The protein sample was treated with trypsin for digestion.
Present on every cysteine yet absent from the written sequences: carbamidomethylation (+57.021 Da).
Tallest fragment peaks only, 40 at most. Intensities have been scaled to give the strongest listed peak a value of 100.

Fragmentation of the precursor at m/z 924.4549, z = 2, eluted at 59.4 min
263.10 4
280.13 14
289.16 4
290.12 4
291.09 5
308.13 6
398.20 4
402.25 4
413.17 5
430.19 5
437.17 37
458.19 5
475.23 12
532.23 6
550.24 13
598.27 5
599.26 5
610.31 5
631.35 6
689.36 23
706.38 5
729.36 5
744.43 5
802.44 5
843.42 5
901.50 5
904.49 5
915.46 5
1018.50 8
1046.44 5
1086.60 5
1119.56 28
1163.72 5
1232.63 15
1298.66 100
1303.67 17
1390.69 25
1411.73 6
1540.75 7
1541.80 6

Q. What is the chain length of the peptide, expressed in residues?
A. Number of residues: 16.

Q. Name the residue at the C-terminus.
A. Arginine, symbol R.

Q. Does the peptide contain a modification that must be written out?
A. Nope.

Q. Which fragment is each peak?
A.
289.16 y2+ +NR
402.25 y3+ +L
631.35 y5+ +TQ
744.43 y6+ +I
1018.50 y8+ +NC
1119.56 y9+ +T
1232.63 y10+ +L
1303.67 y11+ +A
1390.69 y12+ +S
458.19 b4+
430.19 a4+

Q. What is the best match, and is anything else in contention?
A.
* DDNISALTNCITQLNR: very likely, 90%

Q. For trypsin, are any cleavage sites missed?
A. No site was missed.